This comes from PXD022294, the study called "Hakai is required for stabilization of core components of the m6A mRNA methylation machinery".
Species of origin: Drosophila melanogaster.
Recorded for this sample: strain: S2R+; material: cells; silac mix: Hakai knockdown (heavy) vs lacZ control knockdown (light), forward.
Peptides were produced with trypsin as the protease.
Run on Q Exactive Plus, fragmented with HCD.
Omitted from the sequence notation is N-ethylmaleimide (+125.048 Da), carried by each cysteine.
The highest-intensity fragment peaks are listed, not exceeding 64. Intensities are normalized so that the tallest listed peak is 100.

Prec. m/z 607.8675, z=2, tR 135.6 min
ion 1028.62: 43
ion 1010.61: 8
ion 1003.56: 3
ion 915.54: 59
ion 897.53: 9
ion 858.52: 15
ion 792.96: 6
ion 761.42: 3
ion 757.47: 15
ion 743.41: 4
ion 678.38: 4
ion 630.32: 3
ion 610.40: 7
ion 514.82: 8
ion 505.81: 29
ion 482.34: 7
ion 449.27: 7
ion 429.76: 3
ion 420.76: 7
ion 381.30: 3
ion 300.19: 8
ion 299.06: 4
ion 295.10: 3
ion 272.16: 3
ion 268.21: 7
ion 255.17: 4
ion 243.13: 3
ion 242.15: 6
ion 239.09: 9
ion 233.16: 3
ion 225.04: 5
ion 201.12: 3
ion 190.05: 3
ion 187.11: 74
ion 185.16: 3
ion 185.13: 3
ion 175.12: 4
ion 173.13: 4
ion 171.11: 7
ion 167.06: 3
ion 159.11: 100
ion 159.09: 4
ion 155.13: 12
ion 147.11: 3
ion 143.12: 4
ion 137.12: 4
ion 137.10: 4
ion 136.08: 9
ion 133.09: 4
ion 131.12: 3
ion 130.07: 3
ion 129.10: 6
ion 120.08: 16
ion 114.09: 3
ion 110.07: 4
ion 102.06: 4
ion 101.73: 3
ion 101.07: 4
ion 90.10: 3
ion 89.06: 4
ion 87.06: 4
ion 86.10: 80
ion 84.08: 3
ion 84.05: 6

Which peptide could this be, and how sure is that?
SVLGTFQTLLK[Label:13C(6)15N(2)] (almost certain)

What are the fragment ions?
| m/z | ion |
|---|---|
| 155.13 | y1 |
| 268.21 | y2 |
| 381.30 | y3 |
| 482.34 | y4 |
| 610.40 | y5 |
| 757.47 | y6 |
| 858.52 | y7 |
| 429.76 | y7++ |
| 915.54 | y8 |
| 1028.62 | y9 |
| 514.82 | y9++ |
| 187.11 | b2 |
| 300.19 | b3 |
| 137.12 | y1-H2O |
| 420.76 | y7-H2O++ |
| 897.53 | y8-H2O |
| 449.27 | y8-H2O++ |
| 1010.61 | y9-H2O |
| 505.81 | y9-H2O++ |
| 159.11 | a2 |
| 143.12 | int(LG-CO) |
| 171.11 | int(LG) |
| 272.16 | int(LGT) |
| 84.05 | imm. Q-NH3 |
| 86.10 | imm. L/I |
| 101.07 | imm. Q |
| 120.08 | imm. F |

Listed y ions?
y1, y2, y3, y4, y5, y6, y7, y8 and y9.